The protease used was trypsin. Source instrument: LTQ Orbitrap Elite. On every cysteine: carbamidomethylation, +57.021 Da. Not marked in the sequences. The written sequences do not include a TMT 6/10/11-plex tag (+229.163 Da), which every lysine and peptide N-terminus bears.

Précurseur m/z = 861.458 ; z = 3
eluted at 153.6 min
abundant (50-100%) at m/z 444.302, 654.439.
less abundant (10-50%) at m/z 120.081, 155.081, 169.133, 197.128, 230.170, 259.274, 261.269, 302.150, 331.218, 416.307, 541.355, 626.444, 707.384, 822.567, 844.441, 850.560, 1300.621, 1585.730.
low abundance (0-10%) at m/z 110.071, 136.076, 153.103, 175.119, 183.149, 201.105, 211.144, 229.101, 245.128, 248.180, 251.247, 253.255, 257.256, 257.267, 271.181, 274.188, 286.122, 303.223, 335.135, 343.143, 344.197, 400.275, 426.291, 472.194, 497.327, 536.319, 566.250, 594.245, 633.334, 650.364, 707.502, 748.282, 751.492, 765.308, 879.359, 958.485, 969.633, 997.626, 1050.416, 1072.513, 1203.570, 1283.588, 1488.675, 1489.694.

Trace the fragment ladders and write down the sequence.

The precursor, m/z 861.458 with charge state 3+, has neutral mass 2581.352 Da.

In the y series, reading runs from the C-terminus and begins at water plus a proton (19.018):
y1 175.119: +156.101 = R
y2 274.188: +99.069 = V
y4 536.319: +262.131 = a gap that may be V + Y (this step gives no order)
y5 650.364: +114.045 = N
y6 707.384: +57.020 = G
y7 844.441: +137.057 = H
y8 958.485: +114.044 = N
y10 1203.570: +245.085 = a gap that may be M + N (this step gives no order)
y11 1300.621: +97.051 = P
y13 1488.675: +188.054 = a gap that may be G + M (this step gives no order)
y14 1585.730: +97.055 = P
What remains between the final y ion and the whole peptide (MH+)? 996.63 = a stretch that the mass alone does not identify

b series, N-terminal end first, starting from the mass of a proton (1.007):
b1 331.218: +330.211 = T with the terminal +229.16
b2 444.302: +113.084 = L/I
b3 541.355: +97.053 = P
b4 654.439: +113.084 = L/I
b5 751.492: +97.053 = P
b6 850.560: +99.068 = V
b7 997.626: +147.066 = F

These steps get as far as TLPLPVFP<188.054>P<245.085>NHGN<262.131>VR, leaving the gaps open. Each L may be isoleucine.

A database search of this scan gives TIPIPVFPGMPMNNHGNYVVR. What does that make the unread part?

GM weighs 188.062, for the gap of 188.054.
MN weighs 245.083, for the gap of 245.085.
YV weighs 262.132, for the gap of 262.131.
Its calculated mass is 2581.350 Da, and the precursor gives 2581.352.

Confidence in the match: near certain
Fragment matches:
- imm. H, 110.071
- imm. F, 120.081
- imm. Y, 136.076
- int. PG, 155.081
- int. PV-CO, 169.133
- y1, 175.119
- int. IP-CO, 183.149
- int. PV, 197.128
- int. MP-CO, 201.105
- int. IP, 211.144
- int. MP, 229.101
- tag ion, 230.170
- int. FP, 245.128
- y2, 274.188
- int. PGM, 286.122
- int. FPG, 302.150
- a1, 303.223
- b1, 331.218
- int. GNY, 335.135
- int. PMN, 343.143
- int. PVF, 344.197
- a2, 416.307
- b2-H2O, 426.291
- b2, 444.302
- int. HGNY, 472.194
- y4, 536.319
- b3, 541.355
- int. PMNNH, 594.245
- a4, 626.444
- y5-NH3, 633.334
- y5, 650.364
- b4, 654.439
- y6, 707.384
- b5, 751.492
- a6, 822.567
- y7, 844.441
- b6, 850.560
- y8, 958.485
- a7, 969.633
- b7, 997.626
- y10, 1203.570
- y11-NH3, 1283.588
- y11, 1300.621
- y13, 1488.675
- y14, 1585.730